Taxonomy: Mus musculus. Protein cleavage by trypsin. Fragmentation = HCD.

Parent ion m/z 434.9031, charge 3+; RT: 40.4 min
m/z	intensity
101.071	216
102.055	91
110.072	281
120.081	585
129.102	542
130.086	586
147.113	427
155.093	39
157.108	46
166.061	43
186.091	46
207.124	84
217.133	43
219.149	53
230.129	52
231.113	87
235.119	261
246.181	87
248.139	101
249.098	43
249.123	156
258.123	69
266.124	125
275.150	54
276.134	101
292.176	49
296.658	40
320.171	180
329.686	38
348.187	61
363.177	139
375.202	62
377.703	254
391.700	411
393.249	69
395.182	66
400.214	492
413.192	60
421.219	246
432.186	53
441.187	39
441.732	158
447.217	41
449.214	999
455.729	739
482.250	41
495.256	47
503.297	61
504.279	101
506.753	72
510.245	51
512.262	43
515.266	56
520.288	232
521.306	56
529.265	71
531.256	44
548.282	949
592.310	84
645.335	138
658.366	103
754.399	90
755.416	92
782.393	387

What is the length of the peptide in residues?
A total of 10 residues.

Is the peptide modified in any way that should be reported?
Modifications to report: none.

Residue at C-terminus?
K, that is, lysine.

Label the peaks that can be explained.
ion	m/z
y1 +K	147.113
y2 +V	246.181
y3 +F	393.249
y4 +Q	521.306
y5 +H	658.366
y5²⁺	329.686
y6 +P	755.416
b2 +RY	320.171
b3 +E	449.214
b4 +V	548.282
b5 +P	645.335
b6 +H	782.393
b6²⁺	391.700
b7²⁺ +Q	455.729
b8²⁺ +F	529.265
y1-H2O	129.102
y1-NH3	130.086
y4-H2O	503.297
y4-NH3	504.279
b3-NH3	432.186
b4-NH3	531.256
b7-NH3²⁺	447.217
a2	292.176
a3	421.219
a4	520.288
a6	754.399
int. PH-CO	207.124
int. PH	235.119
int. QF-CO	248.139
int. HQ	266.124
int. QF	276.134
int. PHQ	363.177
int. QFV	375.202
int. HQF	413.192
int. PHQF	510.245
int. HQFV	512.262
imm(Q)	101.071
imm(E)	102.055
imm(H)	110.072
imm(F)	120.081

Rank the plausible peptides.
RYEVPHQFVK
ID confidence: almost certain
Could also be: none in contention

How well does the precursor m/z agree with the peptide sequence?
Calculated m/z 434.9033 implies an error of -0.4 ppm.

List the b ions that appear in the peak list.
b2, b3, b4, b5, b6, b7 and b8.

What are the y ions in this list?
y1, y2, y3, y4, y5 and y6.

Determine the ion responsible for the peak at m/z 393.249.
m/z 393.249 is y3: the last 3 residues (FVK), charge 1+.